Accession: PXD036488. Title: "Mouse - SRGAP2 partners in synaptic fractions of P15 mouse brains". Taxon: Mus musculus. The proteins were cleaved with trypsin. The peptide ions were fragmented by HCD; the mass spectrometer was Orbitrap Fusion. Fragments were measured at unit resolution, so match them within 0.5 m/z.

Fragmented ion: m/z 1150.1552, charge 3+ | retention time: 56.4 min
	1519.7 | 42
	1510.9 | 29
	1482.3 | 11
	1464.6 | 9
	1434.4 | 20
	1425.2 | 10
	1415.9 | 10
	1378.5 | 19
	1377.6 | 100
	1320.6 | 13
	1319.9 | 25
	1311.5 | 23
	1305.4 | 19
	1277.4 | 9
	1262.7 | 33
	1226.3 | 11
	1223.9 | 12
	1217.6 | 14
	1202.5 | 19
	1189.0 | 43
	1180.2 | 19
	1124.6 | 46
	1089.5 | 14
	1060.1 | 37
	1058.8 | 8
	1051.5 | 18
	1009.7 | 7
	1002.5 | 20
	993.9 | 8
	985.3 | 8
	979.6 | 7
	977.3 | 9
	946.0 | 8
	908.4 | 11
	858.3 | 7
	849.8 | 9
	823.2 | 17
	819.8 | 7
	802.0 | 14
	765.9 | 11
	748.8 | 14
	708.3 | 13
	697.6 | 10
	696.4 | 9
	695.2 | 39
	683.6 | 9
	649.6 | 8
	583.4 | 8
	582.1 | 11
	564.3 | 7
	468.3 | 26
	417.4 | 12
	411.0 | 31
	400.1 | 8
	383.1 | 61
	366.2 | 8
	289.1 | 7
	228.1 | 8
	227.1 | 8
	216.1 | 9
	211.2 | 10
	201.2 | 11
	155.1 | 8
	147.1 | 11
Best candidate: [-17.0265]-QADIGNLDDFEEDNEDDDENRVNQEEKAAK (confident)
Mods: cyclisation to pyroglutamate on the N-terminus
Chemical formula: C139H210N40O63
Calculated monoisotopic mass: 3447.4458 Da
Error: -0.6 ppm
Intensity explained: 62%
Cleavages seen: 17 of 29
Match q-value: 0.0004
From protein: EH domain-binding protein 1 (Ehbp1, Q69ZW3)
Residues: 180-209
Taxon: Mus musculus
Marked peaks: 1377.6 y23 2+, 383.1 a4, 1124.6 y19 2+, 1189.0 y20 2+, 1519.7 y26 2+, 695.2 b7, 1060.1 y18 2+, 1262.7 y21 2+, 411.0 b4, 468.3 b5, 1319.9 y22 2+, 1002.5 y17 2+, 1434.4 y24 2+, 823.2 y14 2+, 1089.5 y28 3+, 708.3 y12 2+, 417.4 y4, 765.9 y13 2+, 147.1 y1, 908.4 b9-NH3, 582.1 b6, 1482.3 y25-H2O 2+, 1425.2 y24-H2O 2+, 696.4 b7 13C, 400.1 y4-NH3, 155.1 a2, 289.1 y3, 564.3 b6-H2O